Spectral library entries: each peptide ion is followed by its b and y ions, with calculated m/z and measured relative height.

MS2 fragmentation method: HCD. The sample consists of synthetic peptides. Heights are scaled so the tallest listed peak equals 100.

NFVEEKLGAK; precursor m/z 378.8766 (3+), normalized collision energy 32
147.113,81.3 = y1
194.631,4.9 = y4^2+
218.150,22.0 = y2
258.679,11.7 = y5^2+
262.119,10.5 = b2
275.171,100.0 = y3
323.200,6.3 = y6^2+
387.721,17.3 = y7^2+
388.255,74.1 = y4
437.256,28.2 = y8^2+
516.350,38.8 = y5
645.393,43.3 = y6
774.436,58.1 = y7
873.504,4.2 = y8

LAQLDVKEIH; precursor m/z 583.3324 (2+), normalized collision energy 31
156.077,100.0 = y1
185.128,20.9 = b2
269.161,14.3 = y2
313.187,39.3 = b3
370.701,2.6 = y6^2+
398.203,6.2 = y3
426.271,3.6 = b4
427.243,6.2 = y7^2+
491.272,34.1 = y8^2+
526.298,17.2 = y4
526.790,41.2 = y9^2+
541.298,5.3 = b5
625.367,13.6 = y5
740.394,34.8 = y6
853.478,36.1 = y7
897.504,12.0 = b8
981.536,9.6 = y8
1010.588,14.4 = b9
1052.573,4.8 = y9

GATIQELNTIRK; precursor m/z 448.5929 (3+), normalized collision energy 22
129.066,16.4 = b2
147.113,1.3 = y1
208.653,0.1 = y3^2+
230.114,12.5 = b3
259.176,1.1 = y4^2+
303.214,1.3 = y2
316.198,2.5 = y5^2+
343.198,3.0 = b4
372.740,6.2 = y6^2+
416.298,1.9 = y3
437.261,19.9 = y7^2+
471.256,0.4 = b5
501.291,100.0 = y8^2+
517.346,3.7 = y4
557.833,52.2 = y9^2+
608.356,92.1 = y10^2+
631.389,5.0 = y5
643.875,0.4 = y11^2+
744.473,1.8 = y6
873.515,2.2 = y7
1001.574,1.8 = y8

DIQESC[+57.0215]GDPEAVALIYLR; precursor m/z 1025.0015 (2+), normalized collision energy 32
175.119,12.9 = y1
229.118,21.0 = b2
288.203,8.3 = y2
357.177,27.6 = b3
451.266,43.5 = y3
486.219,17.6 = b4
564.350,18.2 = y4
572.840,2.3 = y10^2+
573.251,5.2 = b5
677.434,13.4 = y5
733.282,0.9 = b6
748.472,28.5 = y6
790.304,1.1 = b7
847.540,11.0 = y7
905.331,2.0 = b8
918.577,14.4 = y8
1047.620,2.7 = y9
1131.426,0.6 = b10
1144.672,100.0 = y10
1202.463,0.9 = b11
1259.699,6.9 = y11
1301.531,0.7 = b12
1316.721,19.3 = y12
1372.568,0.4 = b13
1476.752,12.8 = y13
1563.784,15.4 = y14
1692.826,6.3 = y15
1820.885,0.4 = y16

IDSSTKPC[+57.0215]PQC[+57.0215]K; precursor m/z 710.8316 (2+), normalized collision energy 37
147.113,7.5 = y1
229.118,32.1 = b2
307.143,43.4 = y2
316.150,9.3 = b3
395.173,2.8 = y6^2+
403.182,1.6 = b4
435.202,3.3 = y3
459.220,5.9 = y7^2+
509.744,1.3 = y8^2+
532.255,84.6 = y4
553.260,3.1 = y9^2+
596.776,7.5 = y10^2+
632.325,2.0 = b6
654.290,9.3 = y11^2+
692.285,13.3 = y5
729.378,1.8 = b7
789.338,100.0 = y6
889.408,2.6 = b8
917.433,14.4 = y7
1018.481,10.1 = y8
1105.513,5.4 = y9
1114.520,1.4 = b10
1192.545,9.6 = y10
1307.572,7.3 = y11

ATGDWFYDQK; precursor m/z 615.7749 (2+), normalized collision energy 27
147.113,9.5 = y1
173.092,54.0 = b2
230.114,1.5 = b3
275.171,26.6 = y2
345.140,19.2 = b4
390.198,23.8 = y3
443.708,7.8 = y6^2+
501.222,1.3 = y7^2+
529.733,1.6 = y8^2+
531.220,10.0 = b5
553.262,46.6 = y4
580.256,16.0 = y9^2+
678.288,5.1 = b6
700.330,64.3 = y5
841.352,2.0 = b7
886.409,43.9 = y6
956.378,2.3 = b8
1001.436,17.6 = y7
1058.458,100.0 = y8
1084.437,0.6 = b9
1159.505,6.0 = y9

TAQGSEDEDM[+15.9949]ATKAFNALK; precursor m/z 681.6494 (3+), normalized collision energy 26
147.113,11.1 = y1
173.092,29.6 = b2
260.197,4.5 = y2
301.151,9.0 = b3
358.172,5.0 = b4
555.802,4.7 = y10^2+
613.316,8.1 = y11^2+
663.382,3.2 = y6
677.837,12.3 = y12^2+
735.351,23.3 = y13^2+
799.872,14.6 = y14^2+
843.388,23.9 = y15^2+
871.899,100.0 = y16^2+
935.928,30.5 = y17^2+
963.562,4.6 = y9
1110.598,2.9 = y10

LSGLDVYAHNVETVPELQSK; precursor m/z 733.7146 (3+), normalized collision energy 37
147.113,30.3 = y1
201.123,39.3 = b2
234.145,26.9 = y2
258.145,21.2 = b3
351.195,11.2 = y6^2+
362.203,14.9 = y3
475.287,26.2 = y4
604.330,6.9 = y5
690.859,8.7 = y12^2+
701.383,100.0 = y6
800.451,7.4 = y7
901.499,6.7 = y8
1030.542,8.2 = y9
1129.610,5.9 = y10
1243.653,7.9 = y11
1380.712,5.3 = y12

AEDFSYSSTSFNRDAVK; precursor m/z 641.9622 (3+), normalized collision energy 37
147.113,74.0 = y1
201.087,100.0 = b2
246.181,19.7 = y2
316.114,63.2 = b3
317.218,17.2 = y3
432.245,6.3 = y4
468.749,5.2 = y8^2+
519.272,11.0 = y9^2+
562.788,14.8 = y10^2+
606.304,29.1 = y11^2+
687.836,23.1 = y12^2+
702.389,15.2 = y6
731.352,23.9 = y13^2+
804.886,5.2 = y14^2+
849.458,15.5 = y7
862.400,6.9 = y15^2+
936.490,33.6 = y8
1037.537,33.9 = y9
1124.569,44.4 = y10
1211.601,49.1 = y11
1374.665,10.0 = y12
1461.697,7.9 = y13